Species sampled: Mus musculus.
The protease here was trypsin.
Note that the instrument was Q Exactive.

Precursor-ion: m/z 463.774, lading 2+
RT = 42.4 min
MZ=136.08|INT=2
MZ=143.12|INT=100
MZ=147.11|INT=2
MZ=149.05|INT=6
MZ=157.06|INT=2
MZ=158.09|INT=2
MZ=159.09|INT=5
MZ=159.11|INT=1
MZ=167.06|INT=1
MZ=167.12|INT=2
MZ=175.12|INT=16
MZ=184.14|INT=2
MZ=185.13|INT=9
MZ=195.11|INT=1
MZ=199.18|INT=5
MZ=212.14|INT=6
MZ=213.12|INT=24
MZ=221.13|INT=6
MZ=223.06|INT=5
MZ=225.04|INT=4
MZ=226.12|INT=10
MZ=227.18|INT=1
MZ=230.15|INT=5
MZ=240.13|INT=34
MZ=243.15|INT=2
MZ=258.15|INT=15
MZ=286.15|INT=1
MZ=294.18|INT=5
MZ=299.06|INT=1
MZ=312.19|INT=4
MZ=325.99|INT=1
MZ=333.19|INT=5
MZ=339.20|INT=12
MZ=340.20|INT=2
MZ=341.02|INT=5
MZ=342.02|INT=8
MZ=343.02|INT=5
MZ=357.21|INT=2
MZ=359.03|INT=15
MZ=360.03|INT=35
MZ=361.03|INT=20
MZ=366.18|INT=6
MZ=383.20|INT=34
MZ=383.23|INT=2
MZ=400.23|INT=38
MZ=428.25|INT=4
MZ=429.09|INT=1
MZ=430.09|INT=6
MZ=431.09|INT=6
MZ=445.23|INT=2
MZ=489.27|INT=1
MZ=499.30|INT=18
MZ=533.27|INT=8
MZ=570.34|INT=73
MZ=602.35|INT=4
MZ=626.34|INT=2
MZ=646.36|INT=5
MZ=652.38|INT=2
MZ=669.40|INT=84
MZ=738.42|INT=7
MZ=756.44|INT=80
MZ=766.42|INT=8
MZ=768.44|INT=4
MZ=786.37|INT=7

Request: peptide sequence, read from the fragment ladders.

Precursor m/z 463.774, charge 2+, neutral mass 925.533 Da.

Starting from water plus a proton (19.018), the y series reads from the C-terminus:
y1 175.12: +156.10 = R
y3 400.23: +225.11 = a mass that would fit P + Q
y4 499.30: +99.07 = V
y5 570.34: +71.04 = A
y6 669.40: +99.06 = V
y7 756.44: +87.04 = S
Remainder from the last y ion to MH+: 170.10 = L/I with the terminal +57.02

Starting from a proton (1.007), the b series reads from the N-terminus:
b2 258.15: +257.14 = a mass that would fit E + K, or R + T
b3 357.21: +99.06 = V
b4 428.25: +71.04 = A

The steps fix [+57.0215]-LSVAV[gap 225.11]R, where a mass stands for residues that they leave open. Mass does not tell L from I, so L stands for either.

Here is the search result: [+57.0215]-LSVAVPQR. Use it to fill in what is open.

The gap of 225.11 is PQ, calculated 225.111.
The peptide's calculated mass is 925.535 Da.

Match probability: 0.85
Peak labels: 143.12: a1+, 158.09: y1-NH3+, 175.12: y1+, 226.12: int(PQ), 230.15: a2+, 240.13: b2-H2O+, 258.15: b2+, 286.15: y2-NH3+, 339.20: b3-H2O+, 357.21: b3+, 383.20: y3-NH3+, 400.23: y3+, 428.25: b4+, 499.30: y4+, 570.34: y5+, 652.38: y6-NH3+, 669.40: y6+, 738.42: y7-H2O+, 756.44: y7+